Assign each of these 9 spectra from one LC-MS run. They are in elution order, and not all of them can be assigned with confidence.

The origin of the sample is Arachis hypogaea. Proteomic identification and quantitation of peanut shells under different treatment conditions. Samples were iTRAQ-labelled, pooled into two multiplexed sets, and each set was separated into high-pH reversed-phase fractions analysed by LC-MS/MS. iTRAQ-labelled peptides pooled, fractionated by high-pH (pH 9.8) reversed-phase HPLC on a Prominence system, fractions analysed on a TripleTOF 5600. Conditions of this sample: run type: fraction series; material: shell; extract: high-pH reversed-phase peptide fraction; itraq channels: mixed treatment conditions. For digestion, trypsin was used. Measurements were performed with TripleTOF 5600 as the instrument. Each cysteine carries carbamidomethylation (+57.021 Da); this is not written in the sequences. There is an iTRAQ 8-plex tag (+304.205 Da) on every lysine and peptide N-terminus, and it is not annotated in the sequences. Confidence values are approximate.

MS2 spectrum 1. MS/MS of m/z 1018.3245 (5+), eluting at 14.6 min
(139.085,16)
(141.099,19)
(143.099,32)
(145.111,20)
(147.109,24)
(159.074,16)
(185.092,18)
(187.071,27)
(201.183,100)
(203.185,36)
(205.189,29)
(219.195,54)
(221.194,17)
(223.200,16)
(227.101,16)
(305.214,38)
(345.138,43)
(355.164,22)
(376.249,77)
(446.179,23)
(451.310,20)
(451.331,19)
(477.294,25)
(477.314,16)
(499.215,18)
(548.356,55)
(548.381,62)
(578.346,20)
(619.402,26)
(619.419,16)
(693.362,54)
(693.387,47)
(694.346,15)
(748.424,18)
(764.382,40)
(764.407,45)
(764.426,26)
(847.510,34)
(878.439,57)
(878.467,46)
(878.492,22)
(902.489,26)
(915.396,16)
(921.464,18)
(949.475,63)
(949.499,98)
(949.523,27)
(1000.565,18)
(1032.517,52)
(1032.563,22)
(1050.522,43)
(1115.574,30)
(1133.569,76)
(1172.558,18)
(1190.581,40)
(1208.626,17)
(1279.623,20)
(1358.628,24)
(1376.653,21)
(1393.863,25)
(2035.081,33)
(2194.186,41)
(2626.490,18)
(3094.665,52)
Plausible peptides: {"ATTDANATTGADAAGENGVPEAGDKPVQMETDNKVEAPK": 0.90}
Calculated mass: 5086.6076 Da
Cleavages seen: 18 of 38
Species: Arachis hypogaea
Peak annotations: internal-TG = 159.074 | internal-DA = 187.071 | internal-PE = 227.101 | intact tag = 305.214 | internal-TGAD = 345.138 | b1 = 376.249 | y1 = 451.310 | b2 = 477.294 | y2 = 548.381 | b3 = 578.346 | y3 = 619.402 | b4 = 693.362 | b5 = 764.407 | y5 = 847.510 | b6 = 878.439 | internal-PEAGDK = 902.489 | b7 = 949.499 | b8-H2O = 1032.517 | y20^3+ = 1032.563 | b8 = 1050.522 | b9-H2O = 1133.569 | b10-H2O = 1190.581 | b10 = 1208.626 | b11 = 1279.623 | b12-H2O = 1376.653 | y7 = 1393.863 | y14 = 2194.186 | y15 = 2626.490

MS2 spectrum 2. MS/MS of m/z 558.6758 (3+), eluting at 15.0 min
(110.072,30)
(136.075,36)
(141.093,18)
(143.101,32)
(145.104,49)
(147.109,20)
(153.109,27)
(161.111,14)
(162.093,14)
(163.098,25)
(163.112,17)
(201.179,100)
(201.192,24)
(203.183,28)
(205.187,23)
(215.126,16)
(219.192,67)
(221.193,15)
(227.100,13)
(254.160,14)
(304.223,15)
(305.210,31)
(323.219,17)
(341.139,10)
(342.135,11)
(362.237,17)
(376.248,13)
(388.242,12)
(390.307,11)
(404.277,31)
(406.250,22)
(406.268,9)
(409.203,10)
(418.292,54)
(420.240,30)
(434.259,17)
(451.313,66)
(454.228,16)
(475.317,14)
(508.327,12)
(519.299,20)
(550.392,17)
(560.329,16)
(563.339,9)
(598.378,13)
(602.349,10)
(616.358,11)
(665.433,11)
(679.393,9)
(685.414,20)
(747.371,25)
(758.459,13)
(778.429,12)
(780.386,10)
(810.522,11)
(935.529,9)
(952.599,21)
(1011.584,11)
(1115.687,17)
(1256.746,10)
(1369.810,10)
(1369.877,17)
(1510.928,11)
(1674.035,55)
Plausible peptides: {"LPRPENLVK": 0.70}
Peak annotations: intact tag = 305.210 | b1 = 418.292 | y1 = 451.313 | b6 = 1011.584 | y8 = 1256.746 | precursor = 1674.035

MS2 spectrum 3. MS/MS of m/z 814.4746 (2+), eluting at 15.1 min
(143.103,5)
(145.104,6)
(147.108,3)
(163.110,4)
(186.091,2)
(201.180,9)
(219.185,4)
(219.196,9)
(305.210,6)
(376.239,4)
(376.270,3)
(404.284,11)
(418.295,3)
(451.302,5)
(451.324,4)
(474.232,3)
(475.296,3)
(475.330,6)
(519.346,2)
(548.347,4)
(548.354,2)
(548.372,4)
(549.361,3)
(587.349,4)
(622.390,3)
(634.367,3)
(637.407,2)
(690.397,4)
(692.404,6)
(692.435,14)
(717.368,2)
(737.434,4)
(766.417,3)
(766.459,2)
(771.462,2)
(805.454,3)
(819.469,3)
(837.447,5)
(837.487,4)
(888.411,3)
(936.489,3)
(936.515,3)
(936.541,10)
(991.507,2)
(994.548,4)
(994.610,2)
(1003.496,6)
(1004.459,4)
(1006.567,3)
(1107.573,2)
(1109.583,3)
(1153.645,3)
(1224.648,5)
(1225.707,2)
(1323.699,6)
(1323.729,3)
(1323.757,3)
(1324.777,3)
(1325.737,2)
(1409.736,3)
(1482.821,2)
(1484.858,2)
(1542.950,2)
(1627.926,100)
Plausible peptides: {"VAFGSAVPGSK": 0.99}
Calculated mass: 1626.9555 Da
Cleavages seen: 8 of 10
Peak annotations: b1 = 404.284 | y1 = 451.324 | y7^2+ = 475.296 | b2 = 475.330 | b3 = 622.390 | y4 = 692.435 | b5 = 766.459 | b6-H2O = 819.469 | b6 = 837.487 | b7 = 936.541 | y8 = 1006.567 | y9 = 1153.645

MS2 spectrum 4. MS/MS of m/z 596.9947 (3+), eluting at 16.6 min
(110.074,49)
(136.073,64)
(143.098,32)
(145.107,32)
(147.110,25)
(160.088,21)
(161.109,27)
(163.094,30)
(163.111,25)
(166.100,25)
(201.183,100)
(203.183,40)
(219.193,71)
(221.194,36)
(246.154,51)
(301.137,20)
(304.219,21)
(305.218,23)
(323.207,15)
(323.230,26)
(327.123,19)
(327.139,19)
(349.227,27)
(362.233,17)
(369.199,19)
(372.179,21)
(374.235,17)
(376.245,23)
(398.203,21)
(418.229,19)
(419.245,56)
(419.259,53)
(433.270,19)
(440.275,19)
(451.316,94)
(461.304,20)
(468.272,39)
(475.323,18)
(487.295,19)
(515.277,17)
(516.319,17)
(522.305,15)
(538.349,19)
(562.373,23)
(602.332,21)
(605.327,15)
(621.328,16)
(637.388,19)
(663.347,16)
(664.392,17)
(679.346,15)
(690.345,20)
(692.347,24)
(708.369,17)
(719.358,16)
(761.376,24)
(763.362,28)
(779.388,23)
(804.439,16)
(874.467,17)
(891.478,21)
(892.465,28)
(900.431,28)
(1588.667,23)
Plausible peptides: {"YAARIWDASK": 0.90}
Calculated mass: 1788.0144 Da
Cleavages seen: 4 of 9
Species: Arachis hypogaea
Peak annotations: imm. Y = 136.073 | b5^2+ = 440.275 | y1 = 451.316 | b1 = 468.272 | y2 = 538.349

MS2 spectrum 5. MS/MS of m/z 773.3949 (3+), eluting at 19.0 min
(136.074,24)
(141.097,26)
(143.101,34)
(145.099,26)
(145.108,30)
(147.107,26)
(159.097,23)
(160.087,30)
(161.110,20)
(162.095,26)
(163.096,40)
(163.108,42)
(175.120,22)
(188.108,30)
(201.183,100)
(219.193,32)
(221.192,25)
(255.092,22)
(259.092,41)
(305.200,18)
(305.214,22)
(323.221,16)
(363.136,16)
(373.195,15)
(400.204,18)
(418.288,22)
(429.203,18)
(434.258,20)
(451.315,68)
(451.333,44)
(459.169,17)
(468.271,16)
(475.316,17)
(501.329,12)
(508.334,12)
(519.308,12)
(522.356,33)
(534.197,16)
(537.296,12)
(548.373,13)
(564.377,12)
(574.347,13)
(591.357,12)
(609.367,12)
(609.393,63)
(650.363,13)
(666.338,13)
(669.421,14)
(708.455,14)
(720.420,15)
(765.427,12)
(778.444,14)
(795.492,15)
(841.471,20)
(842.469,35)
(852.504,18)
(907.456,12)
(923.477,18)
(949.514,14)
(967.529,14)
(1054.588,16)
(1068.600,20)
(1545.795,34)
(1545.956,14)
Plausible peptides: {"LTM(ox)QEIDNSNGSVSAK": 0.90}
Calculated mass: 2317.2045 Da
Cleavages seen: 7 of 15
Peak annotations: y3^2+ = 305.200 | intact tag = 305.214 | y1 = 451.315 | b2-H2O = 501.329 | y2 = 522.356 | y3 = 609.393 | y4 = 708.455 | y5 = 795.492 | y6 = 852.504 | b5 = 923.477 | y7-NH3 = 949.514

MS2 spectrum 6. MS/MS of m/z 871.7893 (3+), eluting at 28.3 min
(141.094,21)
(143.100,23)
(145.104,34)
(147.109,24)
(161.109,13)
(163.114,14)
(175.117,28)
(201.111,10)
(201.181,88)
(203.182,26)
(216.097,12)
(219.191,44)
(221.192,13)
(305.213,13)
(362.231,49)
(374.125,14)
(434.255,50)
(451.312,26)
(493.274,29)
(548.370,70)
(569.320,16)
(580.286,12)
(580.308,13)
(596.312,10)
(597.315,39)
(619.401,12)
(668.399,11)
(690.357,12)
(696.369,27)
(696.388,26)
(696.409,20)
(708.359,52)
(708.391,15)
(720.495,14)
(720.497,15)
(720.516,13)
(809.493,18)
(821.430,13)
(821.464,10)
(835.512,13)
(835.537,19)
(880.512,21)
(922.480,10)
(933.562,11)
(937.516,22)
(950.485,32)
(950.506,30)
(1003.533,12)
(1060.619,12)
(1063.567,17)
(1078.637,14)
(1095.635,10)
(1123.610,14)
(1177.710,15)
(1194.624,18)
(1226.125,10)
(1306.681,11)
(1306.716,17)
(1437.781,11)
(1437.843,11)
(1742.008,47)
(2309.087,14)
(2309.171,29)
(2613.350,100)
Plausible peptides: {"GMSQLELEDEVQDDLKR": 0.99}
Calculated mass: 2612.3577 Da
Cleavages seen: 9 of 16
Peak annotations: y1 = 175.117 | b1 = 362.231 | b2 = 493.274 | b3 = 580.308 | b4 = 708.359 | y3 = 720.497 | b6 = 950.485 | b7 = 1063.567 | y8 = 1306.716 | precursor = 2613.350

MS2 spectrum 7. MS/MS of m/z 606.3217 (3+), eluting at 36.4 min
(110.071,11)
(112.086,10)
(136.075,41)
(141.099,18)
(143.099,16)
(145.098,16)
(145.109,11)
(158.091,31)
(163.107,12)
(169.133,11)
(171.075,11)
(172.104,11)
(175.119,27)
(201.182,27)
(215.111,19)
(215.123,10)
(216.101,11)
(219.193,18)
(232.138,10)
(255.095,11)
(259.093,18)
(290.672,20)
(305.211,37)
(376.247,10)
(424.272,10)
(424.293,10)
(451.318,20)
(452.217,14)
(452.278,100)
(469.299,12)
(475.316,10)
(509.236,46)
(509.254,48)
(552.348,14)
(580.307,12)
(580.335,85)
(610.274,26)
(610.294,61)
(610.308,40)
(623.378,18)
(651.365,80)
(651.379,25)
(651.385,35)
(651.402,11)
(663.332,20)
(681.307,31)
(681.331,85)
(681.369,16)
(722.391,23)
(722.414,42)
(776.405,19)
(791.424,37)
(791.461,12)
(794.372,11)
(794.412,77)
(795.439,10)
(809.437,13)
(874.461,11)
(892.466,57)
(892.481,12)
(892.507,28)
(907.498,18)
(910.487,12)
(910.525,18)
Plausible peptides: {"FQAASTILATGGYGR": 0.99}
Calculated mass: 1815.9786 Da
Cleavages seen: 13 of 14
Peak annotations: imm. R-NH3 = 112.086 | imm. Y = 136.075 | y1-NH3 = 158.091 | y1 = 175.119 | y2-NH3 = 215.111 | y2 = 232.138 | intact tag = 305.211 | a1 = 424.293 | y4 = 452.217 | b1 = 452.278 | y5 = 509.254 | a2 = 552.348 | b2 = 580.335 | y6 = 610.294 | a3 = 623.378 | b3 = 651.379 | y7-H2O = 663.332 | y7 = 681.331 | b4 = 722.414 | y8-H2O = 776.405 | b5-H2O = 791.424 | y8 = 794.412 | b5 = 809.437 | b6-H2O = 892.481 | y9 = 907.498 | b6 = 910.487

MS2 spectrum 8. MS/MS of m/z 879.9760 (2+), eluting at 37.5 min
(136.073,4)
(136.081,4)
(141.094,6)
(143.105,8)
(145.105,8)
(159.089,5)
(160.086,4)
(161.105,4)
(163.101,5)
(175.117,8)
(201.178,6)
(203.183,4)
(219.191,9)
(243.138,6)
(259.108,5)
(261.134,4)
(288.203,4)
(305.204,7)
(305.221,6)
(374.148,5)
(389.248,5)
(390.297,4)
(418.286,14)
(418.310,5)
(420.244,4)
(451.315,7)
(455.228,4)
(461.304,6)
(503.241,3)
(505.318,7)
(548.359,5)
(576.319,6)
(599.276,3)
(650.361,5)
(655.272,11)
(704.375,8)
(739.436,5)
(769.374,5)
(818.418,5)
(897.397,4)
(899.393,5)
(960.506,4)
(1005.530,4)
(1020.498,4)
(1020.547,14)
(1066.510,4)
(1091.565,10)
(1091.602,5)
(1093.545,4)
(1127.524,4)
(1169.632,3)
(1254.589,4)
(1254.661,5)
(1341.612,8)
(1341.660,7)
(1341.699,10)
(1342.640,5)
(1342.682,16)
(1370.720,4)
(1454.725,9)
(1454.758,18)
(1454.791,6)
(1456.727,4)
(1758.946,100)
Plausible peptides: {"ISYAPYLEETLR": 0.90}
Calculated mass: 1757.9507 Da
Cleavages seen: 7 of 11
Species: Arachis hypogaea
Peak annotations: imm. Y = 136.073 | y1 = 175.117 | y2 = 288.203 | y3 = 389.248 | a1 = 390.297 | b4 = 739.436 | y8 = 1020.547 | y9 = 1091.565 | y10 = 1254.661 | y11 = 1341.660 | b9 = 1370.720

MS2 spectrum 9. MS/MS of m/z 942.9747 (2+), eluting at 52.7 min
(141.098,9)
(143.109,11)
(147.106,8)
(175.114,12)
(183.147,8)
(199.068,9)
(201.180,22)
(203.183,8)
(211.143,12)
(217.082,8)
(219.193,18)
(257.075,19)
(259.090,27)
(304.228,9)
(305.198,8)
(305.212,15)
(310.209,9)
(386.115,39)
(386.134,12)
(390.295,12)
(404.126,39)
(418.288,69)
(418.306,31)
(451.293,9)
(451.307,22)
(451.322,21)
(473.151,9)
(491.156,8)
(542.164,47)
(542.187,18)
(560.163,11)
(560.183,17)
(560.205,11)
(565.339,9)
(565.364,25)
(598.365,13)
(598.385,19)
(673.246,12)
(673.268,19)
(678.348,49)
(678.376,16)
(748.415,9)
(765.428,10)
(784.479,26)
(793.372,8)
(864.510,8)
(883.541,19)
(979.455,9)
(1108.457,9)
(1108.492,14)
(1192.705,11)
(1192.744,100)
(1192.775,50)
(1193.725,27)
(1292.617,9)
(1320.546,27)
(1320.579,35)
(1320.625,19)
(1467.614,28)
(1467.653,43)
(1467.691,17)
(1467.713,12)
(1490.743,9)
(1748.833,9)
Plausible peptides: {"IFPDEWDNFLER": 0.99}
Calculated mass: 1883.9361 Da
Cleavages seen: 7 of 11
Peak annotations: y1 = 175.114 | intact tag = 305.212 | a1 = 390.295 | b1 = 418.288 | b2 = 565.364 | y5 = 678.348 | y6 = 793.372 | y7 = 979.455 | y8 = 1108.492 | y10 = 1320.579 | y11 = 1467.653